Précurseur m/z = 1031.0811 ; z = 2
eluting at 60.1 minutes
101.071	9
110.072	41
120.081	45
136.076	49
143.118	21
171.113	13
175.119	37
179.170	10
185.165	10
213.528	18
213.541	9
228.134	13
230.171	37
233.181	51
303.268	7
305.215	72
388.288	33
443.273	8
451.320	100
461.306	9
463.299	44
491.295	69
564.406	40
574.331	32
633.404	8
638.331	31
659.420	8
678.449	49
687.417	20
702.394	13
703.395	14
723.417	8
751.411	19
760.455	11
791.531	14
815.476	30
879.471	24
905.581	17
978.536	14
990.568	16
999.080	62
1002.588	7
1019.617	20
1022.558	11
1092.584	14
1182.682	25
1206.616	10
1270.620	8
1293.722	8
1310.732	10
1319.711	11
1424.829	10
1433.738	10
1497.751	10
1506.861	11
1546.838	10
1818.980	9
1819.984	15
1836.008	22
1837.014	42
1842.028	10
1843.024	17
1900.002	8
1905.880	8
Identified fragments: 101.071 = imm. Q | 136.076 = imm. Y | 305.215 = intact tag | 451.320 = y1+ | 463.299 = a1+ | 491.295 = b1+ | 564.406 = y2+ | 574.331 = b2-CH4SO+ | 638.331 = b2+ | 678.449 = y3+ | 687.417 = b3-CH4SO+ | 723.417 = a3+ | 751.411 = b3+ | 791.531 = y4+ | 815.476 = b4-CH4SO+ | 879.471 = b4+ | 905.581 = y5+ | 978.536 = b5-CH4SO+ | 999.080 = p-CH4SO++ | 1002.588 = y6-NH3+ | 1019.617 = y6+ | 1022.558 = p-NH3++ | 1092.584 = b6-CH4SO+ | 1182.682 = y7+ | 1206.616 = b7-CH4SO+ | 1270.620 = b7+ | 1293.722 = y8-NH3+ | 1310.732 = y8+ | 1319.711 = b8-CH4SO+ | 1497.751 = b9+ | 1506.861 = y10-CH4SO+ | 1546.838 = b10-CH4SO+
ID: (tmtpro)-WM(ox)IQYNNLNLK(tmtpro) (near certain, 99%)
Modified residues: a TMTpro tag on the N-terminus, oxidation on M2 and a TMTpro tag on K11 | Theoretical neutral mass: 2060.1374 Da | Cleavages seen: 10 of 10 | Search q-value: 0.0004 | Species: Homo sapiens | Residues the ladder does not order: none

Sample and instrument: The sample analysed here came from Homo sapiens. Proteins were subjected to digestion with trypsin. Spectra were acquired by HCD fragmentation; the instrument was Q Exactive HF.